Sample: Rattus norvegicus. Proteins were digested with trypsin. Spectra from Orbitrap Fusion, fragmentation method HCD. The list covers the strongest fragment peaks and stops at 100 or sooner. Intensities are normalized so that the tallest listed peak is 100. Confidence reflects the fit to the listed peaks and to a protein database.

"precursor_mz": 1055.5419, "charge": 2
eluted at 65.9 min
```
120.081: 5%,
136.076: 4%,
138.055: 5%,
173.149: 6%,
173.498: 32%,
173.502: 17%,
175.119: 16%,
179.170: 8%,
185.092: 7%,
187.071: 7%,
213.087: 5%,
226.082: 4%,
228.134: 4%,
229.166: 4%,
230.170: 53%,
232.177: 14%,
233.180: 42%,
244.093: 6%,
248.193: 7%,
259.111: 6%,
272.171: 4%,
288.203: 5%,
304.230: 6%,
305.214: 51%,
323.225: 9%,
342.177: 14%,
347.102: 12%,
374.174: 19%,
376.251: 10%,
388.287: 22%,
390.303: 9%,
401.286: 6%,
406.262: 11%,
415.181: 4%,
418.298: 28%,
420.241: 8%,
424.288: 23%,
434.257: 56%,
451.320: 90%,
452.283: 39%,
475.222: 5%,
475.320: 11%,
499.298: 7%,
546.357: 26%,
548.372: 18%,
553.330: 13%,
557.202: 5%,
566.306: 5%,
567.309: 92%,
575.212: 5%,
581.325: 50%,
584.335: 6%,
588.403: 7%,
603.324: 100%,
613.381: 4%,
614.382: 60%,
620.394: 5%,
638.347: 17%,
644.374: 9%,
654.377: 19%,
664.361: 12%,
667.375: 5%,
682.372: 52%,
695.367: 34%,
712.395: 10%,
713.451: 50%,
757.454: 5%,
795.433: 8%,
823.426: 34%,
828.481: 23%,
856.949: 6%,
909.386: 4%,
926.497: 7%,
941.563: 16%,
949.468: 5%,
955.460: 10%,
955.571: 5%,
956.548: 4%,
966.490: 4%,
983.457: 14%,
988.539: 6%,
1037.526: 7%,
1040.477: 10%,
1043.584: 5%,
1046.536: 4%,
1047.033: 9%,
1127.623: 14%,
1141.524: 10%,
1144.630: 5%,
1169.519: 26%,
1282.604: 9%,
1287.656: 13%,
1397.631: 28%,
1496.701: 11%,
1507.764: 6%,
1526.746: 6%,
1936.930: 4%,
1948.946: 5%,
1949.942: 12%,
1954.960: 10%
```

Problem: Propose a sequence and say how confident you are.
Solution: [+304.2071]-FDQQC[+57.0215]GELDVYK[+304.2071] (prob. 99%)

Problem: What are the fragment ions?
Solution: 120.081 = Imm-F | 136.076 = Imm-Y | 305.214 = intact tag | 347.102 = internal C[+57.0215]GE | 415.181 = internal GELD | 424.288 = a1 | 451.320 = y1 | 452.283 = b1 | 567.309 = b2 | 614.382 = y2 | 667.375 = a3 | 695.367 = b3 | 713.451 = y3 | 795.433 = a4 | 823.426 = b4 | 828.481 = y4 | 941.563 = y5 | 955.460 = a5 | 983.457 = b5 | 1040.477 = b6 | 1046.536 = precursor-H2O++ | 1047.033 = precursor-NH3++ | 1127.623 = y7 | 1141.524 = a7 | 1169.519 = b7 | 1282.604 = b8 | 1287.656 = y8 | 1397.631 = b9 | 1496.701 = b10 | 1526.746 = y10-NH3

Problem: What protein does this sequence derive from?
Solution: Guanylate cyclase soluble subunit alpha-1 (Gucy1a1, P19686), residues 512 to 523 (other genes whose proteins hold it: 1).

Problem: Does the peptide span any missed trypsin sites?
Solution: No, none.